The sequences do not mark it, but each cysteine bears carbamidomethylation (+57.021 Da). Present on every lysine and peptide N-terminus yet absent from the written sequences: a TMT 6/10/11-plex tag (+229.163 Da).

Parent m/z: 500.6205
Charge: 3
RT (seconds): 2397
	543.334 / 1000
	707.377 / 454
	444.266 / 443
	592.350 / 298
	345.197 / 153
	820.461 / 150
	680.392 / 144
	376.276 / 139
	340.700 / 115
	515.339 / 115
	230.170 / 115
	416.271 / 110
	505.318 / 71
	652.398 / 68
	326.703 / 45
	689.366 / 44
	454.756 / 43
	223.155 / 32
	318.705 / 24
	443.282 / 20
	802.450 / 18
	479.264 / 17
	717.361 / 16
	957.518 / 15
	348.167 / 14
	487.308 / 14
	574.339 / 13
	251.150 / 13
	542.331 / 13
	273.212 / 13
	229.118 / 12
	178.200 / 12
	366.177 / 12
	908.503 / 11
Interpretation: DVVHIDSEK
How sure: 0.99
Other contenders: none close
Modifications: only the fixed ones
Monoisotopic mass: 1498.8397 Da
Bond coverage: 8 of 8
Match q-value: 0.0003
Protein's organism: Mus musculus
Observed mass: 1498.840 Da
Fragment annotation: 223.155 = int HI-CO, 229.118 = int ID, 230.170 = tag ion, 251.150 = int HI, 340.700 = b4++, 345.197 = b1, 366.177 = int HID, 376.276 = y1, 416.271 = a2, 444.266 = b2, 454.756 = b6++, 479.264 = y6++, 487.308 = y2-H2O, 505.318 = y2, 515.339 = a3, 543.334 = b3, 574.339 = y3-H2O, 592.350 = y3, 652.398 = a4, 680.392 = b4, 689.366 = y4-H2O, 707.377 = y4, 802.450 = y5-H2O, 820.461 = y5, 908.503 = b6, 957.518 = y6

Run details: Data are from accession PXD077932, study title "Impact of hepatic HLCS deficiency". In terms of species, the sample is from Mus musculus. Recorded for this sample: run type: fraction series; material: liver; genotype: Hlcs floxed; time: 24 h fasted; tmt mix: eGFP-injected control and iCre-injected Hlcs liver knockout; fraction: 17. Proteolysis: trypsin. Which instrument and fragmentation? Orbitrap Fusion Lumos and HCD.